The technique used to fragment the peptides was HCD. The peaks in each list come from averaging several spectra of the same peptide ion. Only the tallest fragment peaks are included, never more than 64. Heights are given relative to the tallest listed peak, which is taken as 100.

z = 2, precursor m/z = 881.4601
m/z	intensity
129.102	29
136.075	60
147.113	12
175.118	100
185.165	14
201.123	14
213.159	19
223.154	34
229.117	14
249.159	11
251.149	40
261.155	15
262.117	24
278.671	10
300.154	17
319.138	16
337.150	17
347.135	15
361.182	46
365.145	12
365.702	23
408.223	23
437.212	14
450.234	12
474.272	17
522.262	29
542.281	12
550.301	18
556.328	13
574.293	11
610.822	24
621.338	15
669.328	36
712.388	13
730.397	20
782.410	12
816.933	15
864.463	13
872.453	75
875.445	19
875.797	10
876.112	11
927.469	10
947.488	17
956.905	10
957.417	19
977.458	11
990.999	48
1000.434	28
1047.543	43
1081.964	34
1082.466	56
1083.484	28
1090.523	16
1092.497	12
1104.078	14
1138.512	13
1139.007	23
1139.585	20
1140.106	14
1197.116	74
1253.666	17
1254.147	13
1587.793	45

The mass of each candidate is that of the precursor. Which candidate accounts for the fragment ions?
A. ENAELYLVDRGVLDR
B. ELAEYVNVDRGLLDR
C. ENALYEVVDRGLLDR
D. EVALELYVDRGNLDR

Answer: D
Ion types: b and y; matched: 3 for A, 3 for B, 3 for C and 9 for D.

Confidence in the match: 99%
What each peak is:
ion	m/z
y1 +R	175.118
y5	574.293
y6 +R	730.397
y10^2	610.822
y14^2	816.933
b2 +EV	229.117
b3 +A	300.154
b5 +LE	542.281
b14	1587.793
y6-18	712.388
y8-17	927.469
y9-17	1090.523
a2	201.123
parent-18^2	872.453
imm. Y	136.075